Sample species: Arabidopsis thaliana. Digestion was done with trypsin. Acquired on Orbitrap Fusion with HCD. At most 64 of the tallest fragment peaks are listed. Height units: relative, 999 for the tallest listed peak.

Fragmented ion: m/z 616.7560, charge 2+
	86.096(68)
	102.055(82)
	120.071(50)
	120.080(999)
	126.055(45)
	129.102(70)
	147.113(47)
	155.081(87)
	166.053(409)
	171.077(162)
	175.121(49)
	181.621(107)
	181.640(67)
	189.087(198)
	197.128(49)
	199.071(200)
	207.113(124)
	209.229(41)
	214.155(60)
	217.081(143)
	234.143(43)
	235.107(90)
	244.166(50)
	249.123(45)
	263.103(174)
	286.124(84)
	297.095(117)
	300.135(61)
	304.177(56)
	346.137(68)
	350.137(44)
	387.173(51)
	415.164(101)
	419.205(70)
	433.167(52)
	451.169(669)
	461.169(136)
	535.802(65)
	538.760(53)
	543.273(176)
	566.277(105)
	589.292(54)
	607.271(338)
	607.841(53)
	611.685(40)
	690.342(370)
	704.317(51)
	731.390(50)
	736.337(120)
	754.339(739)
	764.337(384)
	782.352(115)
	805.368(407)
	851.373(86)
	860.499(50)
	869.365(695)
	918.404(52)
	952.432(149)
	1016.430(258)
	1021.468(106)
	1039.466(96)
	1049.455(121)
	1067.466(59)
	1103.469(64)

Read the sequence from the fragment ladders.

In neutral form, the 2+ precursor at m/z 616.7560 has a mass of 1231.497 Da.

y series | from C-terminus | start H2O + H+ (19.018):
y1 166.053: +147.035 = M(+15.99)
y2 297.095: +131.042 = M
y4 451.169: +154.074 = a gap that fits G + P (order open)
y5 607.271: +156.102 = R
y6 754.339: +147.068 = F
y7 869.365: +115.026 = D
y8 1016.430: +147.065 = F
y9 1103.469: +87.039 = S
From the last y ion up to MH+: 129.04 = E

Starting from a proton (1.007), the b series reads from the N-terminus:
b2 217.081: +216.074 = a gap that fits C + L/I, or D + T, or E + S (order open)
b(n) 782.352: +565.271 = residues left unassigned
b(n) 1067.466: +285.114 = residues left unassigned
End of the b ladder to MH+ - H2O: 147.03 = M(+15.99)

Together the steps give ESFDFR[154.074 Da]MM[+15.9949], with each open stretch written as its mass.

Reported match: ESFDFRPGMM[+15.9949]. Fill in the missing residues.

Gap 154.074 -> PG (154.074)
The peptide's calculated mass is 1231.500 Da.

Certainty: confident
Peak annotations:
ion	m/z
y1 +M[+15.9949]	166.053
y2 +M	297.095
y4 +PG	451.169
y5 +R	607.271
y6 +F	754.339
y7 +D	869.365
y8 +F	1016.430
y9 +S	1103.469
b2 +ES	217.081
b6	782.352
b9 +PGM	1067.466
y4-CH4SO	387.173
y5-CH4SO	543.273
y6-CH4SO	690.342
y7-CH4SO	805.368
y8-CH4SO	952.432
b2-H2O	199.071
b3-H2O	346.137
b4-H2O	461.169
b6-H2O	764.337
b8-H2O	918.404
b9-H2O	1049.455
a1	102.055
a2	189.087
a9	1039.466
int PG	155.081
int SF-CO	207.113
int SF	235.107
int FD	263.103
int PGM	286.124
int FR	304.177
int SFD	350.137
int DFR	419.205
int FDFR	566.277
F immonium	120.080